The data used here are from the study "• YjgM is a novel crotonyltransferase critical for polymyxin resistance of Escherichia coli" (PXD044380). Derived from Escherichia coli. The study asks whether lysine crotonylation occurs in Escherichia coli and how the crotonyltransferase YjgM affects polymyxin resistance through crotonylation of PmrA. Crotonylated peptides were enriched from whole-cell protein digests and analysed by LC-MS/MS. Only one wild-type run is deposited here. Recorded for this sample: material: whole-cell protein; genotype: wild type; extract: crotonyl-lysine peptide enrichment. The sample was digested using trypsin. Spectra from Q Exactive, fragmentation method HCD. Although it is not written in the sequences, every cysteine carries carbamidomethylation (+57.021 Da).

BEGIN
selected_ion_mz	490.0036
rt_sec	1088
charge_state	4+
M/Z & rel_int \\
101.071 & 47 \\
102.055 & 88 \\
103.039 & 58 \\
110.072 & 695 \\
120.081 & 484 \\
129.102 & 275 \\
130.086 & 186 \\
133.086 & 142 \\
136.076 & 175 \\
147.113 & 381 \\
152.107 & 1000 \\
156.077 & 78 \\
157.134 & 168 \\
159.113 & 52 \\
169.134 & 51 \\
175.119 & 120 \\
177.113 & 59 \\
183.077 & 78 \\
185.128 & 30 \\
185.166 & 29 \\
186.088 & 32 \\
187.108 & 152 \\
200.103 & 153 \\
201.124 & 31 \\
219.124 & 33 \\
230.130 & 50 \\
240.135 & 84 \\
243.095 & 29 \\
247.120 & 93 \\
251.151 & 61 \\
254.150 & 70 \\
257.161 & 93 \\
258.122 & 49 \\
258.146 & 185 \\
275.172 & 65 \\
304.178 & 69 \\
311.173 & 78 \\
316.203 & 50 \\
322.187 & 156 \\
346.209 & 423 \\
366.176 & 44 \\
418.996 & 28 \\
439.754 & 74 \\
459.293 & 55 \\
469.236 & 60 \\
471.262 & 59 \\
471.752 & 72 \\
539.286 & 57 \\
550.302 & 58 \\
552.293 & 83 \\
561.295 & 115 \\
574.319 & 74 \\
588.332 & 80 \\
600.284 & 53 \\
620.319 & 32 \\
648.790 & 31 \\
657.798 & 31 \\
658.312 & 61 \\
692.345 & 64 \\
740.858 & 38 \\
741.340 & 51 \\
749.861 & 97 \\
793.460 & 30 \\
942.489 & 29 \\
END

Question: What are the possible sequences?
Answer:
  AIHLDHHTK(+68.03)FDDIAQK	fairly high

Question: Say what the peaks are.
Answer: [(147.113, "y1+"), (275.172, "y2+"), (346.209, "y3+"), (459.293, "y4+"), (574.319, "y5+"), (185.128, "b2+"), (322.187, "b3+"), (550.302, "b5+"), (561.295, "b9++"), (692.345, "b11++"), (749.861, "b12++"), (129.102, "y1-H2O+"), (130.086, "y1-NH3+"), (257.161, "y2-H2O+"), (258.146, "y2-NH3+"), (304.178, "b3-H2O+"), (552.293, "b9-H2O++"), (740.858, "b12-H2O++"), (741.340, "b12-NH3++"), (157.134, "a2+"), (200.103, "internal-AQ"), (251.151, "internal-IH"), (366.176, "internal-HLD"), (101.071, "Imm-Q"), (110.072, "Imm-H"), (120.081, "Imm-F")]

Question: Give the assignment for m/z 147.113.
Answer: The ion y1+ accounts for m/z 147.113: the last residue (K), charge 1+.

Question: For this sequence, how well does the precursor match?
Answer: m/z (calc) = 490.0036; error = 0.0 ppm.

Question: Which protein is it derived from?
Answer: D-tagatose-1,6-bisphosphate aldolase subunit GatY (gatY, Q8X4R2), residues 78 to 93.

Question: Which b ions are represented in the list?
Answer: b2, b3, b5, b9, b11 and b12.